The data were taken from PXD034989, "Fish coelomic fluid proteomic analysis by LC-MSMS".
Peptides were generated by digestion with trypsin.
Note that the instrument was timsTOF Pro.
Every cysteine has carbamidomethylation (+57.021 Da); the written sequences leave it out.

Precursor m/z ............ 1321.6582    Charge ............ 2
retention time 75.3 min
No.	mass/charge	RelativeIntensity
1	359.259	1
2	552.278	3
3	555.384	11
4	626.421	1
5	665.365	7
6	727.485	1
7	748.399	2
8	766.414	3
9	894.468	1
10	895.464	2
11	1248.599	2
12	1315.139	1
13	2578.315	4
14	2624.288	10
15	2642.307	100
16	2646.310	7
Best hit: LFQYITGANEGGIQM[+15.9949]EM[+15.9949]TAPVLVK (0.90)
Mods: oxidation on M15 and oxidation on M17; Chemical formula: C117H188N28O37S2; Matched intensity: 83%; Bond coverage: 7 of 23; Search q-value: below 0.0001; Precursor neutral mass: 2641.302 Da; Residues the ladder does not order: L1-Y4, G7-A8, N9-T18, P20-V21, L22-K24
Fragment matches:
* 359.259 = y3
* 552.278 = b4
* 555.384 = y5
* 626.421 = y6
* 665.365 = b5
* 748.399 = b6-H2O
* 766.414 = b6
* 894.468 = b8
* 2642.307 = parent